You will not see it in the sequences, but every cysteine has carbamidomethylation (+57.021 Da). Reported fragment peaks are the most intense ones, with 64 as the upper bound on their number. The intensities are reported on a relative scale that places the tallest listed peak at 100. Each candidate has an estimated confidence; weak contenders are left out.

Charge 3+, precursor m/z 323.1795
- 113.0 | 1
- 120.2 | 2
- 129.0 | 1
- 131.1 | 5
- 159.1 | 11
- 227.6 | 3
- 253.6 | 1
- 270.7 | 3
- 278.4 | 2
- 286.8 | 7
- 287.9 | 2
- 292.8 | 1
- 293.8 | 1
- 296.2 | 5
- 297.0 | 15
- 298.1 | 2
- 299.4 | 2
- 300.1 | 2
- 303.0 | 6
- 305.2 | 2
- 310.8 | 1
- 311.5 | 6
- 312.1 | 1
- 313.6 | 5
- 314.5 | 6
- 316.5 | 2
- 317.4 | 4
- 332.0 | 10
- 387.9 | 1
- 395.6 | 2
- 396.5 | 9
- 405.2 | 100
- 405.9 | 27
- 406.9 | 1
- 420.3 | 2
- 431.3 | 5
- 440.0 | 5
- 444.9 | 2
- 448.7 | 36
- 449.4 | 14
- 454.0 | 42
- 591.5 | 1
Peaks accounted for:
131.1 → a(2)
159.1 → b(2)
227.6 → y(4)^2
296.2 → y(5)^2
332.0 → y(6)^2
405.2 → y(7)^2
448.7 → y(8)^2
Possible identities:
1) ASFAHHGIK [almost certain, 99%]
Modified residues: none; Elemental formula: C44H66N14O11; Theoretical neutral mass: 966.5035 Da; Intensity explained: 47%; Backbone bonds with an ion: 5 of 8; From protein: Dihydrolipoyl dehydrogenase (OsJ_17207, B9FML1); Taxon: Oryza sativa; Precursor neutral mass: 966.517 Da

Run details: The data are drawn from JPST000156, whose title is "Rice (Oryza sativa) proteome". Organism: Oryza sativa. Recorded for this sample: material: undifferentiated cultured cells; extract: tryptic digest; fraction: IEF fraction 5. Cleaved with trypsin. The instrument used was LTQ Orbitrap. Fragment m/z values are accurate only to about 0.5.